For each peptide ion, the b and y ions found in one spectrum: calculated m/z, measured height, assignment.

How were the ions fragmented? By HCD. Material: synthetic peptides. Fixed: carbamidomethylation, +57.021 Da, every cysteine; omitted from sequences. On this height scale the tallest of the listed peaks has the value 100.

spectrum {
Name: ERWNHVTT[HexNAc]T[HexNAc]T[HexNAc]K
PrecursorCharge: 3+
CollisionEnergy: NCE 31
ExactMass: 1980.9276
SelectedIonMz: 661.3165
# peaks
147.113=27 [y1]
286.151=13 [b2]
362.170=100 [b5^2]
411.704=39 [b6^2]
462.228=22 [b7^2]
586.273=24 [b4]
614.291=12 [b8^2]
723.332=96 [b5]
822.401=68 [b6]
923.448=33 [b7]
1059.494=33 [y4]
1227.575=12 [b8]
}

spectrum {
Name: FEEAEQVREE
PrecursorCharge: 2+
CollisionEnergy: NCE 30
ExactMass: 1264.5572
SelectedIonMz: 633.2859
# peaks
148.060=3 [y1]
277.118=89 [b2]
330.669=1 [y5^2]
406.161=28 [b3]
433.204=39 [y3]
477.198=10 [b4]
495.238=3 [b8^2]
532.273=29 [y4]
559.759=2 [b9^2]
606.241=4 [b5]
660.331=36 [y5]
734.299=2 [b6]
789.374=48 [y6]
833.368=1 [b7]
860.411=66 [y7]
989.453=100 [y8]
1118.496=17 [y9]
}

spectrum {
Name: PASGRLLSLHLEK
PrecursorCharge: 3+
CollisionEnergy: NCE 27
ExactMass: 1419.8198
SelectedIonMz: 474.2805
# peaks
147.113=12 [y1]
169.097=11 [b2]
256.129=3 [b3]
276.155=5 [y2]
389.239=6 [y3]
448.272=3 [b9^2]
516.801=21 [b10^2]
573.343=10 [b11^2]
583.356=3 [y10^2]
626.872=80 [y11^2]
637.864=19 [b12^2]
662.391=100 [y12^2]
726.414=3 [y6]
895.536=8 [b9]
}